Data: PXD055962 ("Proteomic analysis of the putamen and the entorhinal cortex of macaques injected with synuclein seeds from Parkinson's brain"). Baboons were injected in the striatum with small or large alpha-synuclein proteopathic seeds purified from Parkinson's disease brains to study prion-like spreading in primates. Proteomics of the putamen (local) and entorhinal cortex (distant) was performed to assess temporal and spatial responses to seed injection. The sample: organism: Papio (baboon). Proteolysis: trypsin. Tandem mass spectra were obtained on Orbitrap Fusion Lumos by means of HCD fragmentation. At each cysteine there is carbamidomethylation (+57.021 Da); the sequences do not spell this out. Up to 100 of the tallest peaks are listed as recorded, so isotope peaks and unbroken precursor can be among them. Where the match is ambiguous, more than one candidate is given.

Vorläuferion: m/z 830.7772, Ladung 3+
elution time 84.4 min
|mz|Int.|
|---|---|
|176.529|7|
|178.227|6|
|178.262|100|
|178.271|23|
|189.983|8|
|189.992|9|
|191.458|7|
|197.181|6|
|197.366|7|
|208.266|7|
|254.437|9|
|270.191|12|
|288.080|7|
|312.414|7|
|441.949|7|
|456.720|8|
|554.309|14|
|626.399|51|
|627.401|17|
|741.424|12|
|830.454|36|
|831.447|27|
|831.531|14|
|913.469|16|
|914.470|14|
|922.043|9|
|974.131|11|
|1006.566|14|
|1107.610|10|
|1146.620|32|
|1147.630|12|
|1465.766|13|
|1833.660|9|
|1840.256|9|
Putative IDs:
#1 LRPGPGSLLDTIEDLGDDPALGLR: 0.90
Modifications: none; Molecular formula: C108H180N30O37; Calculated mass: 2489.3126 Da; Intensity explained: 31%; Cleavages seen: 6 of 23; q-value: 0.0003; Residues the ladder does not order: L1-R2, P3-D10, I12-L15, G16-D17, P19-R24
Fragment annotation:
mz,ion
270.191,b2
288.080,int GDD
554.309,b11++
626.399,y6
627.401,y6 isotope
741.424,y7
913.469,y9
914.470,y9 isotope
1006.566,b10
1107.610,b11